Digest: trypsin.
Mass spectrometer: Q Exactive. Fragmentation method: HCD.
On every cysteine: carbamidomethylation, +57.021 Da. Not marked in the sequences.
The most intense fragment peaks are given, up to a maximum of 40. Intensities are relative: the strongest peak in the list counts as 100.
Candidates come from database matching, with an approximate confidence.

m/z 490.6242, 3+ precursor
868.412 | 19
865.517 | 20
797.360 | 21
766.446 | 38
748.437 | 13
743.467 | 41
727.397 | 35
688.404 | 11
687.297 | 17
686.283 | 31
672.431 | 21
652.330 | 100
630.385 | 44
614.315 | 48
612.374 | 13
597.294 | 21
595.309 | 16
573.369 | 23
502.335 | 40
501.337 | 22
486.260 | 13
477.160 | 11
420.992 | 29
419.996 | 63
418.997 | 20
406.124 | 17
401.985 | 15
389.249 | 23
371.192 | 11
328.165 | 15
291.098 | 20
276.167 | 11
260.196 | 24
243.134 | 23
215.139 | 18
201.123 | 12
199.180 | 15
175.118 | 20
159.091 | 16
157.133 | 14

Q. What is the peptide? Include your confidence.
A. KDIEQILELQLK
ID confidence: firm, 99%

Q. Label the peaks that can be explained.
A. 260.196 = y2, 501.337 = y4, 630.385 = y5, 743.467 = y6, 486.260 = b4, 614.315 = b5, 727.397 = b6, 612.374 = y5-H2O, 597.294 = b5-NH3, 371.192 = IEQ internal

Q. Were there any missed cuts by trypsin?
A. 1, after K1.

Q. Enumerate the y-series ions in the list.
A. y2, y4, y5 and y6.

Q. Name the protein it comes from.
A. ATP-dependent Clp protease (clpC, O67325), residues 709 to 720.

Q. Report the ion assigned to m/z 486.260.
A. m/z 486.260 is assigned as b4, that is, the first 4 residues (KDIE), charge 1+.